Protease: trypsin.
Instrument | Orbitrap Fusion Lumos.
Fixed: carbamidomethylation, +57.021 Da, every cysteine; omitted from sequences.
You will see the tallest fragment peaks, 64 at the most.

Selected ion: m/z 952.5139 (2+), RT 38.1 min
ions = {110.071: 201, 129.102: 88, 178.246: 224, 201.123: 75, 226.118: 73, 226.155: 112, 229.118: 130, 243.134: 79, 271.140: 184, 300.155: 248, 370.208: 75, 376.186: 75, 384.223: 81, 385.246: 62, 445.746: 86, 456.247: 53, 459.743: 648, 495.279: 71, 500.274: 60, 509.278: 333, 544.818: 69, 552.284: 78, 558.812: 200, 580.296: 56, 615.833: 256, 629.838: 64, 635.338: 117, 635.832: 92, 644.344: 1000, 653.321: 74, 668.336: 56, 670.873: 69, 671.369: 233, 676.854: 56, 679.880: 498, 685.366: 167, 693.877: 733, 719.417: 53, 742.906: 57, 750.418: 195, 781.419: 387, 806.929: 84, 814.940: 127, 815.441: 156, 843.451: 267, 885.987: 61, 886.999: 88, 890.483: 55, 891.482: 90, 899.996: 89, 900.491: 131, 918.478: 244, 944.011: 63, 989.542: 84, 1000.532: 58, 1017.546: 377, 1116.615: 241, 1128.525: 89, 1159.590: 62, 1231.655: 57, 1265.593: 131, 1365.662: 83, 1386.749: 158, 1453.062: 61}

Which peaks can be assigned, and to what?
immonium H 110.071, y(2)-H2O 201.123, PQ internal 226.118, b(2) 226.155, IE internal 243.134, VNG internal 271.140, IEG internal 300.155, VVNG internal 370.208, NGVI internal 384.223, y(5)-H2O 500.274, b(9)++ 509.278, b(10)++ 558.812, b(11)++ 615.833, b(12)-H2O++ 635.338, b(12)-NH3++ 635.832, b(12)++ 644.344, PQAENI internal 653.321, b(6) 668.336, b(13)-NH3++ 685.366, b(13)++ 693.877, b(14)++ 750.418, b(7) 781.419, b(15)++ 814.940, b(15)++ M+1 815.441, b(16)++ 843.451, a(8) 890.483, b(17)-NH3++ 891.482, b(17)++ 899.996, b(17)++ M+1 900.491, b(8) 918.478, b(9) 1017.546, b(10) 1116.615, b(13) 1386.749

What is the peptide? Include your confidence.
1) KPQAENIHVVNGVIEGLS	very strong, 99%

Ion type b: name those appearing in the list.
b2, b6, b7, b8, b9, b10, b11, b12, b13, b14, b15, b16 and b17.

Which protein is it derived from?
Formate--tetrahydrofolate ligase (fhs, A0A2D3NBK1), residues 538 to 555.

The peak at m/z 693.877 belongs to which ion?
The ion b(13)++ gives the peak at m/z 693.877; it corresponds to the first 13 residues (KPQAENIHVVNGV), charge 2+.